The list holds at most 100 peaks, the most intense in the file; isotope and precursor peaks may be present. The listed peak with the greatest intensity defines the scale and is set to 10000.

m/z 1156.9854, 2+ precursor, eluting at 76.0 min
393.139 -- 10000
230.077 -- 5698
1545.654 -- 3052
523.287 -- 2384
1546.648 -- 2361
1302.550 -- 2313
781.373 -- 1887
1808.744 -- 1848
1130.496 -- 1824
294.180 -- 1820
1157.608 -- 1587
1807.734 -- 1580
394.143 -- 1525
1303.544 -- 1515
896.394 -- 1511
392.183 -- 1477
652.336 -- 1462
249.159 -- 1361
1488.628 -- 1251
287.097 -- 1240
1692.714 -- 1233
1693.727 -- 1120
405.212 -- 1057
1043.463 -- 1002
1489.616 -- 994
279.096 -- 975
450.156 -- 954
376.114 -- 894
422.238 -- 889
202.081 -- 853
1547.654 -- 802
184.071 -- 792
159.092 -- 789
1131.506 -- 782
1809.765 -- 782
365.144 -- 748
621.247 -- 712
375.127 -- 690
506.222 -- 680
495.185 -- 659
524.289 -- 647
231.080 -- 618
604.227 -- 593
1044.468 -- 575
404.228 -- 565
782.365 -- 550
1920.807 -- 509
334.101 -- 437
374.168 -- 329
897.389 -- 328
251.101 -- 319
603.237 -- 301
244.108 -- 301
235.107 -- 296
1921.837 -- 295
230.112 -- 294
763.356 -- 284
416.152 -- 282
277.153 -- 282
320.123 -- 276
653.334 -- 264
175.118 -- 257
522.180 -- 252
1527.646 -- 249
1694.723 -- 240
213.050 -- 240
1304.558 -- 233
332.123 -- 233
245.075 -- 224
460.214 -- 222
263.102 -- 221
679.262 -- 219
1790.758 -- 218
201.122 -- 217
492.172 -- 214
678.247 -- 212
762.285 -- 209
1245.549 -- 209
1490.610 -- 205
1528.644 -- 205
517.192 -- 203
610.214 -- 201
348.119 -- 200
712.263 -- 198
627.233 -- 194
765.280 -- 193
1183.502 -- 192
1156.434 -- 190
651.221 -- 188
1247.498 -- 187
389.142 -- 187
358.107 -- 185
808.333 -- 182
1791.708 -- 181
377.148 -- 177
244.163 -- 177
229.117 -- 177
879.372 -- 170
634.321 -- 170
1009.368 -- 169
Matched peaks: 159.092 -> immonium W, 201.122 -> int(ID-CO), 202.081 -> a2, 213.050 -> b2-NH3, 229.117 -> int(ID), 230.077 -> b2, 230.112 -> int(TQ), 231.080 -> b2 isotope, 235.107 -> int(SF), 244.108 -> int(GW), 245.075 -> int(DE), 251.101 -> int(DY-CO), 263.102 -> int(DF), 277.153 -> y2-NH3, 279.096 -> int(DY), 294.180 -> y2, 320.123 -> int(DFG), 365.144 -> a3, 375.127 -> b3-H2O, 376.114 -> b3-NH3, 392.183 -> int(DYI), 393.139 -> b3, 394.143 -> b3 isotope, 404.228 -> y3-H2O, 405.212 -> y3-NH3, 416.152 -> int(GWD[Carbamidomethyl]), 422.238 -> y3, 506.222 -> b4, 522.180 -> int(D[Carbamidomethyl]SFD), 523.287 -> y4, 524.289 -> y4 isotope, 603.237 -> b5-H2O, 604.227 -> b5-NH3, 621.247 -> b5, 634.321 -> y5-H2O, 652.336 -> y5, 653.334 -> y5 isotope, 763.356 -> y6-H2O, 781.373 -> y6, 879.372 -> y7-NH3, 896.394 -> y7, 897.389 -> y7 isotope, 1043.463 -> y8, 1044.468 -> y8 isotope, 1130.496 -> y9, 1131.506 -> y9 isotope, 1302.550 -> y10, 1303.544 -> y10 isotope, 1304.558 -> y10 2nd isotope, 1488.628 -> y11, 1527.646 -> y12-H2O, 1528.644 -> y12-H2O isotope, 1545.654 -> y12, 1546.648 -> y12 isotope, 1547.654 -> y12 2nd isotope, 1692.714 -> y13, 1693.727 -> y13 isotope, 1694.723 -> y13 2nd isotope, 1807.734 -> y14, 1808.744 -> y14 isotope, 1920.807 -> y15
Putative peptide: NDYIDFGWD[Carbamidomethyl]SFDEETQFK
Probability: 0.75
Other contenders: none

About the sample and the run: Derived from Phaeodactylum tricornutum. For digestion, trypsin was used. The peptides were measured on Q Exactive Plus.